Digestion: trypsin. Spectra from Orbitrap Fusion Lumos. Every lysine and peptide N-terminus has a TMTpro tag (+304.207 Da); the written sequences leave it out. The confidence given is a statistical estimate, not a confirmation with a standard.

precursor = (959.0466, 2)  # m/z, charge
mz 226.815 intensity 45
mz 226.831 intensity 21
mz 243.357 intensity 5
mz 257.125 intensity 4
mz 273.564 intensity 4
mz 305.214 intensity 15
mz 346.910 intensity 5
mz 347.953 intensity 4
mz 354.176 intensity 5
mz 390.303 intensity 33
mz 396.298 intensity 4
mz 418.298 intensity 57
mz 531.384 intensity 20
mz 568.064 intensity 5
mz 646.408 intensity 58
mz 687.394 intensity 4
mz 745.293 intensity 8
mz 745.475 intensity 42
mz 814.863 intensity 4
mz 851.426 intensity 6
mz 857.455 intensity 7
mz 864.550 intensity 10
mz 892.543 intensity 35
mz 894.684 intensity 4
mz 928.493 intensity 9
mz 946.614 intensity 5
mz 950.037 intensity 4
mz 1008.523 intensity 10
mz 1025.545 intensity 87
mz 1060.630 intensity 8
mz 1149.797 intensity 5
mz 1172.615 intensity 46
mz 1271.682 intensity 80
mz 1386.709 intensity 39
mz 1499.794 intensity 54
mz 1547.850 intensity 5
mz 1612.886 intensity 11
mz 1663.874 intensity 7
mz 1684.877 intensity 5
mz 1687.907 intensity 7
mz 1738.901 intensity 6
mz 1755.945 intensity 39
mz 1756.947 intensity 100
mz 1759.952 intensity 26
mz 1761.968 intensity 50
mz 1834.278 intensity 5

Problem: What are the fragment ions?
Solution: 857.455 y7+; 928.493 y8+ +A; 1025.545 y9+ +P; 1172.615 y10+ +F; 1271.682 y11+ +V; 1386.709 y12+ +D; 1499.794 y13+ +I; 418.298 b1+ +I; 531.384 b2+ +I; 646.408 b3+ +D; 745.475 b4+ +V; 892.543 b5+ +F; 1060.630 b7+ +PA; 1008.523 y9-NH3+; 390.303 a1+; 864.550 a5+; 950.037 p-H2O++; 257.125 int. QQ; 354.176 int. PAGQ; 305.214 tag ion

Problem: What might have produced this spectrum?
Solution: IIDVFPAGQQQQIR
Reliability: confident
Alternative assignments: none close